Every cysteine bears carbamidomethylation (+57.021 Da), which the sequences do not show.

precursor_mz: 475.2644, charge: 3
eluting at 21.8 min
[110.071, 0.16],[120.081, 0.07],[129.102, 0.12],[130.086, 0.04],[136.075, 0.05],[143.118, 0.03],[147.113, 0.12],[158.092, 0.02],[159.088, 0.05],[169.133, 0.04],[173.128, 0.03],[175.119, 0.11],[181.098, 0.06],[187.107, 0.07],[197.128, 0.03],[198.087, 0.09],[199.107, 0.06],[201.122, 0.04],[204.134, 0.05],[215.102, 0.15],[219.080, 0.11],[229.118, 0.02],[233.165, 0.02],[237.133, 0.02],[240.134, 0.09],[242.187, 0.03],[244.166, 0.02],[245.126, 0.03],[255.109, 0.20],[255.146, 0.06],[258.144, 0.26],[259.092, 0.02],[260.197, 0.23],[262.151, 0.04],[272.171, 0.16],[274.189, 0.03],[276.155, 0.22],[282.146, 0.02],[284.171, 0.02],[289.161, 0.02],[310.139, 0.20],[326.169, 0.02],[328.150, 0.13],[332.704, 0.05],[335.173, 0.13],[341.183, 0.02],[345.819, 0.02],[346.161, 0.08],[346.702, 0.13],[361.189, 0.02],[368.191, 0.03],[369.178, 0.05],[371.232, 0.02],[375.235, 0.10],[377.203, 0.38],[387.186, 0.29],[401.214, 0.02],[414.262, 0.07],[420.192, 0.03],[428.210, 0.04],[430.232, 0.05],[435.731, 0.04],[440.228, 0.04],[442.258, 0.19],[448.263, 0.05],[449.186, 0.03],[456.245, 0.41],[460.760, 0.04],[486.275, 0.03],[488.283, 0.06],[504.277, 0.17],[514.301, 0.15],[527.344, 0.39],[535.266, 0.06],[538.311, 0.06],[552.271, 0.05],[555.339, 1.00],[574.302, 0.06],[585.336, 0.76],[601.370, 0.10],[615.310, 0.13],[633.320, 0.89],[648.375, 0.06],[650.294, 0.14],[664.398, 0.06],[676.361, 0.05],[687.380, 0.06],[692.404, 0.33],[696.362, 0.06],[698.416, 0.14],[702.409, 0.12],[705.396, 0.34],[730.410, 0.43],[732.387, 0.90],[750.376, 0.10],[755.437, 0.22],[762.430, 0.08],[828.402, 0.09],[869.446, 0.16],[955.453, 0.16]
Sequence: RWVIHVEEISR - 99%
Chemical formula: C64H102N20O17
Calculated monoisotopic mass: 1422.7732 Da
Error: -1.3 ppm
Matched intensity: 38%
Backbone bonds with an ion: 8 of 10
Precursor neutral mass: 1422.771 Da
Peak labels: 110.071 = immonium H, 158.092 = y1-NH3, 175.119 = y1, 245.126 = y2-NH3, 262.151 = y2, 346.702 = b5 2+, 375.235 = y3, 414.262 = a3, 442.258 = b3, 460.760 = b7 2+, 504.277 = y4, 527.344 = a4, 538.311 = b4-NH3, 555.339 = b4, 615.310 = y5-H2O, 633.320 = y5, 692.404 = b5, 732.387 = y6, 869.446 = y7

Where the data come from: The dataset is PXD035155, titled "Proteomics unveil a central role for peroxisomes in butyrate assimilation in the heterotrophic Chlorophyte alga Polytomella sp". Species: Polytomella sp. SAG 198.80. Experimental condition: strain: SAG 198.80; material: cells; medium: HBP medium with butyrate (1 gC/L); time: exponential growth phase. For digestion, trypsin was used. The mass spectrometer used for acquisition was Q Exactive HF.